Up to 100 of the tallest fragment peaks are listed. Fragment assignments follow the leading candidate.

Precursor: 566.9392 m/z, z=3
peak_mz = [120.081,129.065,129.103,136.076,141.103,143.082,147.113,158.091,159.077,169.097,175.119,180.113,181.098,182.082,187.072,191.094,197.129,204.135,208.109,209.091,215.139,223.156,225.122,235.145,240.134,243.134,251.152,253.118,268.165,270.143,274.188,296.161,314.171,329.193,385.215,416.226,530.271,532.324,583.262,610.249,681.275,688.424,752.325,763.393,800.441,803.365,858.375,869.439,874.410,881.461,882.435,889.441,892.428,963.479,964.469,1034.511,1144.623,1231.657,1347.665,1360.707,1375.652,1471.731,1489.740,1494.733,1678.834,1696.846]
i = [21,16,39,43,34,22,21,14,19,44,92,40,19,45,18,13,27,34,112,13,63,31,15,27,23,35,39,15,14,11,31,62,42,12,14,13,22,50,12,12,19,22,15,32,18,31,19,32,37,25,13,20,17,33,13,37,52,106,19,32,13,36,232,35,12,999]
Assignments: {"y1-NH3": 158.091, "a2": 159.077, "y1": 175.119, "b2": 187.072, "y3": 329.193, "y4": 416.226, "y5": 530.271, "y8": 803.365, "y9": 874.410, "y16-H2O": 1494.733}
Sequence: DALGPTAAQAGSENSPGR, 90%
Calculated mass: 1697.7969 Da
Precursor error: -0.7 ppm
Intensity explained: 9%
Backbone bonds with an ion: 7 of 17
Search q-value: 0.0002
Protein: Alanine--tRNA ligase (alaS2, A0ABY3ZA84)
Location: 585-602

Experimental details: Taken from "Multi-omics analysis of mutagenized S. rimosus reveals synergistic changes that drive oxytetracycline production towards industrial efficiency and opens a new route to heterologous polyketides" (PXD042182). This one is from Streptomyces rimosus subsp. rimosus. Sample details: material: cells. enzyme=trypsin. Spectra from Q Exactive HF. Fragment m/z values are singly charged equivalents where a charge could be assigned, and as recorded otherwise.